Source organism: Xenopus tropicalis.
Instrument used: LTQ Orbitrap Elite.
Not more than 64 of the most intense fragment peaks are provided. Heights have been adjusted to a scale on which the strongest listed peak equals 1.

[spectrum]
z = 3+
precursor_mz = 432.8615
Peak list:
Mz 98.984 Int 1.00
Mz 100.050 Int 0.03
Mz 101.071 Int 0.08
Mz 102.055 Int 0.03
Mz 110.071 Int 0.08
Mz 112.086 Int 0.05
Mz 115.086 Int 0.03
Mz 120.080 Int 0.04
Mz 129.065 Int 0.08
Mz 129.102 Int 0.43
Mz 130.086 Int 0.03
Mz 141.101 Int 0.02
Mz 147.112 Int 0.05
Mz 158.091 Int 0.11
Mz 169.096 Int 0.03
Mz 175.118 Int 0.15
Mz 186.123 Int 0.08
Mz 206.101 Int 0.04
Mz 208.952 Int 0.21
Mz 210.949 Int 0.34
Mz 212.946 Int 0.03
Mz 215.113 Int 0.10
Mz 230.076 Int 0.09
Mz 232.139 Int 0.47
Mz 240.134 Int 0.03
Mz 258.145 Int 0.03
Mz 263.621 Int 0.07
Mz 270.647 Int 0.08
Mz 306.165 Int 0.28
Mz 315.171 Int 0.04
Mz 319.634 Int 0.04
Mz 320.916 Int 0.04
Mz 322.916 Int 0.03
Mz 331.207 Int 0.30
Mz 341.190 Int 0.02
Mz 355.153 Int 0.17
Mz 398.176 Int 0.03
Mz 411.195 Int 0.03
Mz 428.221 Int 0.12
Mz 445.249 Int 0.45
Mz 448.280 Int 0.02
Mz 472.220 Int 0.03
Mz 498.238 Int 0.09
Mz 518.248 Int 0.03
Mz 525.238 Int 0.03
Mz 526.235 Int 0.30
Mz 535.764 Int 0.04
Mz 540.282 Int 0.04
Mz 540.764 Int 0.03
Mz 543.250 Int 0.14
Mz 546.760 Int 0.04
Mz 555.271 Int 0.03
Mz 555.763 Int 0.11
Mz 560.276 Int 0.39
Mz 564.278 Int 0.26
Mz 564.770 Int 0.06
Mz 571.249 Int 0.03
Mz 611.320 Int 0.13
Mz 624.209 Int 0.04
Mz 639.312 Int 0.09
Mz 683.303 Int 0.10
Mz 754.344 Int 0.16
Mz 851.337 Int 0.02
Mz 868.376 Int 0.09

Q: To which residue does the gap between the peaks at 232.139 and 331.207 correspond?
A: The residue matching the gap of 99.068 is valine (V), residue mass 99.068.

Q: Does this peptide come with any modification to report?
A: Yes, this peptide has phosphorylation on S3.

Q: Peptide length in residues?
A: 12 residues in total.

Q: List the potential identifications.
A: AGS[Phospho]RDGLDNVGR
Confidence in the match: 0.99

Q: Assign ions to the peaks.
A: a(2)+ 101.071, R-NH3 immonium 112.086, b(2)+ 129.065, y(1)-NH3+ 158.091, y(1)+ 175.118, y(2)-NH3+ 215.113, int(DN) 230.076, y(2)+ 232.139, b(6)-H3PO4++ 263.621, y(3)+ 331.207, y(4)-NH3+ 428.221, y(4)+ 445.249, b(6)-H3PO4+ 526.235, y(10)-H3PO4++ 535.764, y(5)-NH3+ 543.250, y(5)+ 560.276, y(11)-H3PO4++ 564.278, y(11)-H3PO4++ M+1 564.770, b(6)+ 624.209, b(7)-H3PO4+ 639.312, b(8)-H3PO4+ 754.344

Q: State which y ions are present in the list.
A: y1, y2, y3, y4 and y5.